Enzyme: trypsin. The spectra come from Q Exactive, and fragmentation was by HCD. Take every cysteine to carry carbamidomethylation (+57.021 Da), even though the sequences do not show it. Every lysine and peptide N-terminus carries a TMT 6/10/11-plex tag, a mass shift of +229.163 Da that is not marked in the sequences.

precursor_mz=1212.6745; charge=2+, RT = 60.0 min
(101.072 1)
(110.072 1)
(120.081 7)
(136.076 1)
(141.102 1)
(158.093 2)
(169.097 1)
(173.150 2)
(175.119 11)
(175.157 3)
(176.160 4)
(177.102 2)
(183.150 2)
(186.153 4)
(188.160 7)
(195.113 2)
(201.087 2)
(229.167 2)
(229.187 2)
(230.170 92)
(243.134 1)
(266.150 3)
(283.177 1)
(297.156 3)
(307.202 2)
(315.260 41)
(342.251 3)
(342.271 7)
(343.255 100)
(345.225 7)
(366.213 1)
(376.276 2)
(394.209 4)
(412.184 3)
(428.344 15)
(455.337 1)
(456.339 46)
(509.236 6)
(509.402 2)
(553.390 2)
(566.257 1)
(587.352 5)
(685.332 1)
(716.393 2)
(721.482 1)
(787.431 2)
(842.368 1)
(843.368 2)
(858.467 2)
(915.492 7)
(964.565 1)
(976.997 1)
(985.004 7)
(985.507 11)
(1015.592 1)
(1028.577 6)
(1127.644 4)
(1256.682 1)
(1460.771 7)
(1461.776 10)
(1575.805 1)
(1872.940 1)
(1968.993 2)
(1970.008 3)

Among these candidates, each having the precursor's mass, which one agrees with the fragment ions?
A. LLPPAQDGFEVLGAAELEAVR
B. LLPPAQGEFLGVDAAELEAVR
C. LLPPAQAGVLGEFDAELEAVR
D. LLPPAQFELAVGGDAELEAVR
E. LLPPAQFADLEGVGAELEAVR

The answer is A.

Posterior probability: 0.99
Assigned peaks: {"101.072": "Q immonium", "120.081": "F immonium", "141.102": "int(PA-CO)", "158.093": "y1-NH3+", "169.097": "int(PA)", "175.119": "y1+", "195.113": "int(PP)", "201.087": "int(AE)", "230.170": "intact tag", "243.134": "int(EL)", "266.150": "int(PPA)", "297.156": "int(PAQ)", "315.260": "a1+", "343.255": "b1+", "345.225": "y3+", "394.209": "int(PPAQ)", "412.184": "int(PAQD)", "428.344": "a2+", "456.339": "b2+", "509.236": "int(PPAQD)", "553.390": "b3+", "566.257": "int(PPAQDG)", "587.352": "y5+", "716.393": "y6+", "721.482": "b5+", "787.431": "y7+", "858.467": "y8+", "915.492": "y9+", "964.565": "b7+", "985.004": "y19++", "985.507": "y19++ isotope", "1028.577": "y10+", "1127.644": "y11+", "1256.682": "y12+", "1460.771": "y14+", "1461.776": "y14+ isotope", "1575.805": "y15+", "1968.993": "y19+", "1970.008": "y19+ isotope"}